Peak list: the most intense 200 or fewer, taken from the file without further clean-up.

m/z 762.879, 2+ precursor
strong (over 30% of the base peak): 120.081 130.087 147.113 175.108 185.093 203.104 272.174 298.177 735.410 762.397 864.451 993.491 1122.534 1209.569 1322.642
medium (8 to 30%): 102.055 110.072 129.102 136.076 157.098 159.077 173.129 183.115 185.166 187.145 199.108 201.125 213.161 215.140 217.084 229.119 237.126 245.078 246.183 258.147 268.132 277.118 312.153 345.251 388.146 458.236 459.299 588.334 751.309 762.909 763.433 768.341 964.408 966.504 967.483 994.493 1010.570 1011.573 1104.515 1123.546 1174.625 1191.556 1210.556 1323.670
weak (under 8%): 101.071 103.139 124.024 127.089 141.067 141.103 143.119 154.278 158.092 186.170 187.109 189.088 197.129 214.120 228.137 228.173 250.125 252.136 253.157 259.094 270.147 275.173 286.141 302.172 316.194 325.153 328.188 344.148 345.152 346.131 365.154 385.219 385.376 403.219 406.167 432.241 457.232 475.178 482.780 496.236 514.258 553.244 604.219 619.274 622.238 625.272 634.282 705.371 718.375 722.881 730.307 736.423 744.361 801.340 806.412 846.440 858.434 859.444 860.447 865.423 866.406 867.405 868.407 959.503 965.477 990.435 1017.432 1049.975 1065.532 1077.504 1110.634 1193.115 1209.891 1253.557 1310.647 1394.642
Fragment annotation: 102.06 (imm E), 120.08 (imm F), 129.10 (y1-H2O), 130.09 (y1-NH3), 147.11 (y1), 173.13 (internal LS-CO), 175.11 (a2), 183.12 (internal LS-H2O), 185.09 (b2-H2O), 187.15 (internal TL-CO), 189.09 (internal SE-CO), 197.13 (internal TL-H2O), 201.13 (internal LS), 203.10 (b2), 214.12 (internal NV), 215.14 (internal TL), 217.08 (internal SE), 228.17 (y2-H2O), 246.18 (y2), 259.09 (internal EE), 277.12 (internal EF), 298.18 (b3-H2O), 302.17 (internal TLS), 345.25 (y3), 403.22 (b4), 459.30 (y4), 514.26 (b5-H2O), 588.33 (y5), 718.38 (y6-NH3), 735.41 (y6), 846.44 (y7-H2O), 864.45 (y7), 993.49 (y8), 994.49 (y8 isotope), 1104.52 (y9-H2O), 1122.53 (y9), 1123.55 (y9 isotope), 1191.56 (y10-H2O), 1209.57 (y10), 1322.64 (y11)
Proposed peptides:
- TTLSEEEFENVVK: very strong, 99%
PTMs: none | Matched intensity: 52% | Bonds covered: 11 of 12 | Protein match: Altered inheritance of mitochondria protein 36, mitochondrial (AIM36, Q03798) | Residues: 89-101 | Neutral mass: 1523.743 Da | Order not fixed by the main ion series: none

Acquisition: Sampled organism(s): Saccharomyces cerevisiae. The sample: material: mitochondria; genotype: fmp40 deletion; method: Orbitrap Exploris 480, DDA positive mode. Digestion was done with trypsin. The data were collected using HCD fragmentation.